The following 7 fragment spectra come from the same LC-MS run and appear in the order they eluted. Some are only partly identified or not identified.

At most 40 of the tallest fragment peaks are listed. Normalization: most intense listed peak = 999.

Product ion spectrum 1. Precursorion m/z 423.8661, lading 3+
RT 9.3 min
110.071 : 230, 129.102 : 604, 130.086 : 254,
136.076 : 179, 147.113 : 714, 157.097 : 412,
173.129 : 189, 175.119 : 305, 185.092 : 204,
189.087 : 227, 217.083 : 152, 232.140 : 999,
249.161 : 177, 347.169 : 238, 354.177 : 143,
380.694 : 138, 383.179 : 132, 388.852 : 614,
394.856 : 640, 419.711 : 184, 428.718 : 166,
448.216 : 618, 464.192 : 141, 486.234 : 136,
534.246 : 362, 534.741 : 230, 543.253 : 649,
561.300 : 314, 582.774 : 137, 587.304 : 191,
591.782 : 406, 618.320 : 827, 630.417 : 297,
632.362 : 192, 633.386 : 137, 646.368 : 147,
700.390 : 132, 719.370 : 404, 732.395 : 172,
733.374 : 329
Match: SPNDHTGLTDGR, probability 0.99
Modifications: none
Neutral mass: 1268.576 Da
Assigned peaks: y2 at 232.140, y6 at 618.320, y10++ at 543.253, y11+++ at 394.856, y4 at 448.216, a2 at 157.097, y11++ at 591.782, y7 at 719.370, y10-H2O++ at 534.246, y5 at 561.300, y1 at 175.119, y3 at 347.169, H immonium at 110.071, y10-NH3++ at 534.741, internal TD-CO at 189.087, b2 at 185.092, y8-H2O++ at 419.711, y8++ at 428.718, internal TD at 217.083, internal PNDH at 464.192, y11-H2O++ at 582.774, y9++ at 486.234

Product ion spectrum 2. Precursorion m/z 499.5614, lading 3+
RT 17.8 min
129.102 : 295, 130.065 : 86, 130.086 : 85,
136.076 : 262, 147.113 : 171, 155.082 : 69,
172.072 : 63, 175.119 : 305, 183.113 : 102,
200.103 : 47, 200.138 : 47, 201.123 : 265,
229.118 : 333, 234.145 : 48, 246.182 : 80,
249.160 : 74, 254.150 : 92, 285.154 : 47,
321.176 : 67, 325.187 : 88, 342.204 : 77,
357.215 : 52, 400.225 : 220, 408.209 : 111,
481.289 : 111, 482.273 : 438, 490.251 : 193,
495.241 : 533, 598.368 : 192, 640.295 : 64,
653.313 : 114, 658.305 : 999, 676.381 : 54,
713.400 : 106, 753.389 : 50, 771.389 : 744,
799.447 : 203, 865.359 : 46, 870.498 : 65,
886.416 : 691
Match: AKNWDDNYDEVK, probability 0.90
Modifications: none
Neutral mass: 1495.662 Da
Assigned peaks: y1-H2O at 129.102, Y immonium at 136.076, y4 at 490.251, y1 at 147.113, y5 at 653.313, b2-NH3 at 183.113, y1-NH3 at 130.086, y2 at 246.182, y3-H2O at 357.215, b2 at 200.138, y7-NH3 at 865.359

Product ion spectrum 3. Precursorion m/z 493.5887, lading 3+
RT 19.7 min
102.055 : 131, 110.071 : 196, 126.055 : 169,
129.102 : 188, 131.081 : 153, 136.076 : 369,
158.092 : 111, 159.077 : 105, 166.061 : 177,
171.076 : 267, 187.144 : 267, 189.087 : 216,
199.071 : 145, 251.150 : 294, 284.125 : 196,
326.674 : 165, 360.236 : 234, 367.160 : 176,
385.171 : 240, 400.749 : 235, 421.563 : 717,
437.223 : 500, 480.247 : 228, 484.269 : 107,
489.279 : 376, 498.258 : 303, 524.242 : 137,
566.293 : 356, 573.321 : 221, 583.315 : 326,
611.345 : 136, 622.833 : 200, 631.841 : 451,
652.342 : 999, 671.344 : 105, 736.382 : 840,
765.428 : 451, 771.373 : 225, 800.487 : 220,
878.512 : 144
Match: ESPGETIIYEGRK, probability 0.99
Modifications: none
Neutral mass: 1477.744 Da
Assigned peaks: y5 at 652.342, y11+++ at 421.563, y6 at 765.428, y11++ at 631.841, y4 at 489.279, Y immonium at 136.076, y10++ at 583.315, internal PGETI at 498.258, internal PGET at 385.171, y3 at 360.236, a2 at 189.087, y11-H2O++ at 622.833, internal PGE at 284.125, y1-H2O at 129.102, y5++ at 326.674, b2-H2O at 199.071, y7 at 878.512, internal PGETII at 611.345, a1 at 102.055

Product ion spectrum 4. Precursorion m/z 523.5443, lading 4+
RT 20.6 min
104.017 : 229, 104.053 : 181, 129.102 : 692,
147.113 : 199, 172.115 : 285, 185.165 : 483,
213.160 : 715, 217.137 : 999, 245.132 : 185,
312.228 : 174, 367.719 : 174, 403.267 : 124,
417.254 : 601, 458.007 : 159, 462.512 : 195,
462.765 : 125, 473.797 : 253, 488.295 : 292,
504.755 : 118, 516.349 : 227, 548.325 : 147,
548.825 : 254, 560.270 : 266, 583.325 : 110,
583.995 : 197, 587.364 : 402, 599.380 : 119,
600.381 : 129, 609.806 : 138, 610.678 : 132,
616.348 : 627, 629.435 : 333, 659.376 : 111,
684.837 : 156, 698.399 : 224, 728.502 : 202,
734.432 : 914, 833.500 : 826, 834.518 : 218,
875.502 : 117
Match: MLPPKEPPTDEQVILKQK, probability 0.90
Modifications: none
Neutral mass: 2090.148 Da
Assigned peaks: a2 at 217.137, y1-H2O at 129.102, y16+++ at 616.348, y5 at 629.435, y4 at 516.349, y12++ at 698.399, y6 at 728.502, y1 at 147.113, y15+++ at 583.995, y16++++ at 462.512, b2 at 245.132, M immonium at 104.053, y16++++ M+1 at 462.765, y3 at 403.267
Another precursor seems to contribute: VLVFVANKR (2+, m/z 523.33): b2 at 213.160, b3 at 312.228, y3 at 417.254, y4 at 488.295, y5 at 587.364, y6 at 734.432, y7 at 833.500

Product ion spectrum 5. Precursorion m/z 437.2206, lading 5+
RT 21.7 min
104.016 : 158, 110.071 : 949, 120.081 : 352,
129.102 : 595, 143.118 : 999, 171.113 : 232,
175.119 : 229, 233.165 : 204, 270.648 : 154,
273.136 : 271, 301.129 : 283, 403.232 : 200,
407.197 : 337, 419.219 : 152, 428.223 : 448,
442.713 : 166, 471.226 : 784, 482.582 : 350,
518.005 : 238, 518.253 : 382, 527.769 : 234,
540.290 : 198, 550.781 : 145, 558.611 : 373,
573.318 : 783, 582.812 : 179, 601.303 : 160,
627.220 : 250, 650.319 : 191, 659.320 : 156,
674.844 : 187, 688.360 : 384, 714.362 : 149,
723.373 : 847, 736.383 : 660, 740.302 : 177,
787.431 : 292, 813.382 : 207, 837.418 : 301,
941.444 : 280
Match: IC[+71.0371]AEHDIKFIGASGEHIDR, probability 0.90
Neutral mass: 2181.067 Da
Assigned peaks: H immonium at 110.071, y9++ at 471.226, F immonium at 120.081, y7++ at 407.197, y9 at 941.444, y10++ at 527.769, y1 at 175.119, y7 at 813.382, y3 at 403.232, y4 at 540.290, b6 at 740.302, y8++ at 442.713, y11++ at 601.303, y4++ at 270.648

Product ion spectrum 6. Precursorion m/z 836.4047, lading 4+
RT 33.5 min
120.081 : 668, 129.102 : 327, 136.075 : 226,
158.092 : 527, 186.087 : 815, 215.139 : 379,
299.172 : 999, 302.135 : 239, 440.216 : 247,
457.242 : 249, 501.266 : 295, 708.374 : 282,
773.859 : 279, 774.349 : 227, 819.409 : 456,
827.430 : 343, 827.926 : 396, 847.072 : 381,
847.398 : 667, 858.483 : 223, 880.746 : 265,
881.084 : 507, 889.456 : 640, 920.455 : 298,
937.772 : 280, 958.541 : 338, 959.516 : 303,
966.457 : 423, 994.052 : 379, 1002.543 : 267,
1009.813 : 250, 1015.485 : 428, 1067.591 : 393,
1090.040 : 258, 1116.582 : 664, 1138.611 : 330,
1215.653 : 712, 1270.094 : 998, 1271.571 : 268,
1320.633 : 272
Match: NAIFSGLTPLEMEKQHPNWWKNDTDEGGK, probability 0.60
Neutral mass: 3341.590 Da
Assigned peaks: b3 at 299.172, y21++ at 1270.094, b2 at 186.087, F immonium at 120.081, a2 at 158.092, y22+++ M+1 at 881.084, y26+++ at 1015.485, y25+++ at 966.457, y21+++ at 847.072, y1-H2O at 129.102, internal WWK at 501.266, y13++ at 773.859, y22++ at 1320.633, y22+++ at 880.746

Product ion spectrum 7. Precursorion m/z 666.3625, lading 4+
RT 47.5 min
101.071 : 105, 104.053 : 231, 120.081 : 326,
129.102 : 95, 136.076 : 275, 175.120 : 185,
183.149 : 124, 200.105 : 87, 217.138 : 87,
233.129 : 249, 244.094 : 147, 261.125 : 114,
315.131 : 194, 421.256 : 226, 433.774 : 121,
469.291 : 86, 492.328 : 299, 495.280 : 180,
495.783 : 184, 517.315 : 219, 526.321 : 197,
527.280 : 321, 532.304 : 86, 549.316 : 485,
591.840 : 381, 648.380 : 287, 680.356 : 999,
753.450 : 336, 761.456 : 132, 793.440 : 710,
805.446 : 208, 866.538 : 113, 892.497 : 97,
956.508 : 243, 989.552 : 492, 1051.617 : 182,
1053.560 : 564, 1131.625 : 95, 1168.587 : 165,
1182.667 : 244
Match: KLHIPITTFMIAQDPYLMQFVR, probability 0.99
Modifications: none
Neutral mass: 2661.421 Da
Assigned peaks: y5 at 680.356, y6 at 793.440, y8 at 1053.560, y4 at 549.316, b10++ at 591.840, F immonium at 120.081, y8++ at 527.280, b4 at 492.328, b11++ at 648.380, Y immonium at 136.076, internal PY-CO at 233.129, b10 at 1182.667, y7 at 956.508, M immonium at 104.053, y3 at 421.256, b9-H2O++ at 517.315, b14++ at 805.446, b9++ at 526.321, internal AQD at 315.131, y1 at 175.120, b9 at 1051.617, y9 at 1168.587, internal QD at 244.094, internal PY at 261.125, Q immonium at 101.071, internal AQ at 200.105

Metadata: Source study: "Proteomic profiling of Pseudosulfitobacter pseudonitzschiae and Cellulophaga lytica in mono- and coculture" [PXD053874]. Species in the dataset: Cellulophaga lytica and Pseudosulfitobacter pseudonitzschiae. The sample: material: cells from agar colonies; medium: RMAR agar (1.2% agar). Enzyme used for proteolysis: trypsin. Measured on Orbitrap Exploris 480 (HCD).